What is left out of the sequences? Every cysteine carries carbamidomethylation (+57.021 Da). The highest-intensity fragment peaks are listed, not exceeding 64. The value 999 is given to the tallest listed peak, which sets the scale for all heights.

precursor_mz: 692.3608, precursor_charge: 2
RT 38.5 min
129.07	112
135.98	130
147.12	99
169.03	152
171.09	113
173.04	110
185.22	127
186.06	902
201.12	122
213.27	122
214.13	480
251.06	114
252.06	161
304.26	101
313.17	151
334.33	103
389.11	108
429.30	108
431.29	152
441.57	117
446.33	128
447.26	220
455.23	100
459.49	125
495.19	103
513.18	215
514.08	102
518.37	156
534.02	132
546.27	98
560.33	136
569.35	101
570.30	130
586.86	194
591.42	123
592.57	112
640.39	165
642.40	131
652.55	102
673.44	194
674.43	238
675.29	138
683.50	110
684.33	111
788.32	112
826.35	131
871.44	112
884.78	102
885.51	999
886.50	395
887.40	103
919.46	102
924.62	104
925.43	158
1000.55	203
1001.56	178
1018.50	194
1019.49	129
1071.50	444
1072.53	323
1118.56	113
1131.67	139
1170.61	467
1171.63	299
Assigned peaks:
147.12: y1
431.29: y4
560.33: y5
673.44: y6
788.32: y7
885.51: y8
1000.55: y9
1071.50: y10
1170.61: y11
214.13: b2
313.17: b3
129.07: y1-H2O
186.06: a2
683.50: p-H2O^2
886.50: y8 M+1
1072.53: y10 M+1
1171.63: y11 M+1
Proposed peptide: NVVADPDLENAVK
Estimated confidence: secure, 99%
Modifications: none
Formula: C59H98N16O22
Precursor error: +2.1 ppm
Backbone bonds with an ion: 9 of 12
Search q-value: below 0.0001
Observed mass: 1382.707 Da

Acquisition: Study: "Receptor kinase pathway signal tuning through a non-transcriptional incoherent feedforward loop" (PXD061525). Derived from Arabidopsis thaliana. Sample conditions: treatment: CLE45 peptide; material: roots; dose: 20 nM; time: 3 h treatment; extract: anti-GFP immunoprecipitate, gel lane 15-250 kDa. Proteolysis was carried out with trypsin. MS/MS acquired on Orbitrap Fusion. The fragment scans are low resolution (about ±0.5 m/z).